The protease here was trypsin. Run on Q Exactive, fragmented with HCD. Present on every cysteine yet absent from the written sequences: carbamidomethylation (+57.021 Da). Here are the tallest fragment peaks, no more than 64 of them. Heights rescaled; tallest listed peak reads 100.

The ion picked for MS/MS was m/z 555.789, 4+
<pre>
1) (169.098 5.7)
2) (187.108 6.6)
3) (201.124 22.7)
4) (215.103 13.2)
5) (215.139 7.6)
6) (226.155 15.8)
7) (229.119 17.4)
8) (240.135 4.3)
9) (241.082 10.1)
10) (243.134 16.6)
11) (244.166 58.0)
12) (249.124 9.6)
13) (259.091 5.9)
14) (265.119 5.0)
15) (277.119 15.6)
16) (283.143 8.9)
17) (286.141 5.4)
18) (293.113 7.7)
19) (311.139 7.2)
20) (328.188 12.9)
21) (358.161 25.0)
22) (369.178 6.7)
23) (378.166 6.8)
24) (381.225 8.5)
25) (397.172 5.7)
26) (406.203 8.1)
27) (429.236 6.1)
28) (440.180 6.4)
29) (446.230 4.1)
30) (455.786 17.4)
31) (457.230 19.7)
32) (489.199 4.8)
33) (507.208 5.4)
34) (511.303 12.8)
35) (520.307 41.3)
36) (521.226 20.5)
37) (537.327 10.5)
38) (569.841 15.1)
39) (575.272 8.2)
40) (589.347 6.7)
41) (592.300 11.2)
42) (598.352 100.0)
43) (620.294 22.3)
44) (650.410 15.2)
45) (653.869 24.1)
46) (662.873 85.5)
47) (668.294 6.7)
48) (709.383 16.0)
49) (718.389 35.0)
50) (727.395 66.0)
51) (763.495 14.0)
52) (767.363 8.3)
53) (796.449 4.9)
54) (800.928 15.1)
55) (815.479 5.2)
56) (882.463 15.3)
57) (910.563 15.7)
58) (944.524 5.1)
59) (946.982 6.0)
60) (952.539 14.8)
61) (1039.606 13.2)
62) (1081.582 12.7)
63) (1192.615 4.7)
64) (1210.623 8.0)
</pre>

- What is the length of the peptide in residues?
  Length: 18 residues.

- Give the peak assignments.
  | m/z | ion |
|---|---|
| 187.108 | a(2) |
| 201.124 | internal DL-CO |
| 215.103 | b(2) |
| 215.139 | internal LE-CO |
| 226.155 | y(2)-H2O |
| 229.119 | internal DL |
| 241.082 | internal EE-H2O |
| 243.134 | internal LE |
| 244.166 | y(2) |
| 249.124 | internal FE-CO |
| 259.091 | internal EE |
| 265.119 | internal EY-CO |
| 277.119 | internal FE |
| 283.143 | internal YF-CO |
| 286.141 | internal EGV |
| 293.113 | internal EY |
| 311.139 | internal YF |
| 328.188 | b(3) |
| 358.161 | internal DLE |
| 381.225 | y(3) |
| 429.236 | a(4) |
| 440.180 | internal EYF |
| 455.786 | y(7)++ |
| 457.230 | b(4) |
| 511.303 | y(8)-H2O++ |
| 520.307 | y(8)++ |
| 521.226 | internal DLEY |
| 537.327 | y(4) |
| 569.841 | y(9)++ |
| 589.347 | y(10)-H2O++ |
| 592.300 | a(5) |
| 598.352 | y(10)++ |
| 620.294 | b(5) |
| 650.410 | y(5) |
| 653.869 | y(11)-H2O++ |
| 662.873 | y(11)++ |
| 718.389 | y(12)-H2O++ |
| 727.395 | y(12)++ |
| 763.495 | y(6) |
| 767.363 | b(6) |
| 800.928 | y(13)++ |
| 882.463 | y(14)++ |
| 910.563 | y(7) |
| 946.982 | y(15)++ |
| 1039.606 | y(8) |

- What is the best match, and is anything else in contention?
  VDLEYFEEGVEFLLRHPK 0.99

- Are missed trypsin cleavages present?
  Uncut after R15; total 1.

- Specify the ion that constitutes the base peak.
  The signal at m/z 598.352 corresponds to y(10)++, namely the last 10 residues (GVEFLLRHPK), charge 2+.

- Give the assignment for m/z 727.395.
  That's y(12)++ at m/z 727.395, in other words the last 12 residues (EEGVEFLLRHPK), charge 2+.

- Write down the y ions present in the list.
  y2, y3, y4, y5, y6, y7, y8, y9, y10, y11, y12, y13, y14 and y15.